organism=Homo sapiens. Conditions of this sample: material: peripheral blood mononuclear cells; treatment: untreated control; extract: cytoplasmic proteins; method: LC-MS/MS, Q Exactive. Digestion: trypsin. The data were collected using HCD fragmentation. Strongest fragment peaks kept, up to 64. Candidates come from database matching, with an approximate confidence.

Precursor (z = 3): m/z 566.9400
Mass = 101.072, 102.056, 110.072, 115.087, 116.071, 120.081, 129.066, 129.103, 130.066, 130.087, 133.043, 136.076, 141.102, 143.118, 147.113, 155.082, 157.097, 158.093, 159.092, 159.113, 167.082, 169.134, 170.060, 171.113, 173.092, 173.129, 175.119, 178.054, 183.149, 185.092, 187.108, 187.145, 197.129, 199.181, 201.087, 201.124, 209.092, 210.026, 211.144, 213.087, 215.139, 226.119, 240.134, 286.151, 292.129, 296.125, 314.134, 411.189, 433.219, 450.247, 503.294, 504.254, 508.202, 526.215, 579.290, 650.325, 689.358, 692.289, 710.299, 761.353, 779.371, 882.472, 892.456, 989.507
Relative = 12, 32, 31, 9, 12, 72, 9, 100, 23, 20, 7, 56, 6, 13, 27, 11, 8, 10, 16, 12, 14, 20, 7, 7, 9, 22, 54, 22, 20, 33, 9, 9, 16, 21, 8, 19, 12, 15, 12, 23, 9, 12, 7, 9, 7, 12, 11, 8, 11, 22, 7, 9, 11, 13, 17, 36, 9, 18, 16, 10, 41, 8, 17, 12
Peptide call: DPPSEPSPLEAEFQR
How sure: 99%
Modifications: none
Precursor error: +5.0 ppm
Explained intensity: 43%
Cleavages seen: 9 of 14
Source protein: Receptor-type tyrosine-protein phosphatase C (PTPRC, P08575)
Protein's organism: Homo sapiens
Fragment matches:
ion	m/z
imm(F)	120.081
y1	175.119
y6	779.371
y5	650.325
a2	185.092
imm(E)	102.056
b2	213.087
y3	450.247
b7-H2O	692.289
y4	579.290
y7	892.456
b7	710.299
b5	526.215
imm(Q)	101.072
PSE-H2O internal	296.125
y8	989.507
PSE internal	314.134
y3-NH3	433.219
b5-H2O	508.202
y1-NH3	158.093
y6-H2O	761.353
y2-NH3	286.151
PPSE internal	411.189
b3-H2O	292.129